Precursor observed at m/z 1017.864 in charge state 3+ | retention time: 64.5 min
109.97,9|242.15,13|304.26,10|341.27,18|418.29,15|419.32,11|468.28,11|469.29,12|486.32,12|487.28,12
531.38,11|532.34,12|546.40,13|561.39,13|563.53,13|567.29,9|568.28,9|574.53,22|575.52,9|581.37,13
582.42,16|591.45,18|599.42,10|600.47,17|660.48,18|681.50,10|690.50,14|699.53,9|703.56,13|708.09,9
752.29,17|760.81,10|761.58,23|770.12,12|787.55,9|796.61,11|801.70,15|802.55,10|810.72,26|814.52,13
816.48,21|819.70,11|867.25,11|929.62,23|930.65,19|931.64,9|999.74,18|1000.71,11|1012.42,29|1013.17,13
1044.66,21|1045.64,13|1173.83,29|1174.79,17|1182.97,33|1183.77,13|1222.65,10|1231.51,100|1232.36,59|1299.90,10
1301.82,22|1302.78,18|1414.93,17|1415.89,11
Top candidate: QLVLHPPPHESSESVLQEDLGVVKEER
P(correct): 99%
Other candidates: none
Formula: C133H215N37O45 | Calculated monoisotopic mass: 3050.5673 Da | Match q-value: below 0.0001
Interpreted peaks: b2 at 242.15, y2 at 304.26, b3 at 341.27, y4 at 561.39, b5 at 591.45, y5 at 660.48, y12^2 at 708.09, b14^2 at 770.12, b15-18^2 at 810.72, y7 at 816.48, b15^2 at 819.70, y8 at 929.62, y9 at 1044.66, y9 M+1 at 1045.64, y10 or y21-18^2 at 1173.83, y21^2 at 1182.97, y22^2 at 1231.51, y23^2 at 1299.90, y11 at 1301.82, y11 M+1 at 1302.78, y12 at 1414.93, y12 M+1 at 1415.89

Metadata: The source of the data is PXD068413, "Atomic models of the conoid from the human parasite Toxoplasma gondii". The sample comes from Toxoplasma gondii. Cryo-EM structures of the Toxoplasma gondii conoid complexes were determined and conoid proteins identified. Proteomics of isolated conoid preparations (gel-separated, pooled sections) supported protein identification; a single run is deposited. Cleavage enzyme: trypsin. Recorded on Orbitrap Eclipse. Low-resolution MS/MS; allow 0.5 m/z on fragment masses.